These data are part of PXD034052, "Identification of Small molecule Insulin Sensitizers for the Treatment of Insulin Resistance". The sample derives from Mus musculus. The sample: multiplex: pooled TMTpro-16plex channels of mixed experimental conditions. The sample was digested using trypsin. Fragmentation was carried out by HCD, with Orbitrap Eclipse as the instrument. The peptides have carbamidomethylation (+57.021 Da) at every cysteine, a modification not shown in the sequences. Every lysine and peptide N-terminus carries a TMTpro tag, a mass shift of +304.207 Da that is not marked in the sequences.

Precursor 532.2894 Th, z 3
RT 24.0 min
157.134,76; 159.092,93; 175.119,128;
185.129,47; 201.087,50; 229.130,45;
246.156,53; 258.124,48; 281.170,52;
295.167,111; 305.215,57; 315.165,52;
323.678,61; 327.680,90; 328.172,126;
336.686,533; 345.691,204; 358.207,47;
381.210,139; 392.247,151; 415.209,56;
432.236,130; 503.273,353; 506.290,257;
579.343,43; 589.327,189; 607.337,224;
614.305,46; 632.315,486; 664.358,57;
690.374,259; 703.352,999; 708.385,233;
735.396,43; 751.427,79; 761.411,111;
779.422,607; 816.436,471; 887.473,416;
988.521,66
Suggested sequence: SNTTAIAEAWAR
Confidence: near certain, 99%
PTMs: only the fixed ones
Chemical formula: C63[13C]7H112N18[15N]2O22
Monoisotopic mass: 1593.8436 Da
Share of listed intensity explained: 79%
Bond coverage: 11 of 11
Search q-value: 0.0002
Precursor neutral mass: 1593.846 Da
Peptide ends: one end was not made by the enzyme
Residues whose order the peaks leave open: none
Peaks accounted for:
157.134,76 AI-CO internal; 159.092,93 immonium W; 175.119,128 y1;
185.129,47 AI internal; 201.087,50 AE internal; 229.130,45 y2-NH3;
246.156,53 y2; 258.124,48 AW internal; 281.170,52 none;
295.167,111 none; 305.215,57 tag ion; 315.165,52 none;
323.678,61 none; 327.680,90 none; 328.172,126 none;
336.686,533 none; 345.691,204 none; 358.207,47 none;
381.210,139 none; 392.247,151 b1; 415.209,56 y3-NH3;
432.236,130 y3; 503.273,353 y4; 506.290,257 b2;
579.343,43 a3; 589.327,189 b3-H2O; 607.337,224 b3;
614.305,46 y5-H2O; 632.315,486 y5; 664.358,57 none;
690.374,259 b4-H2O; 703.352,999 y6; 708.385,233 b4;
735.396,43 none; 751.427,79 a5; 761.411,111 b5-H2O;
779.422,607 b5; 816.436,471 y7; 887.473,416 y8;
988.521,66 y9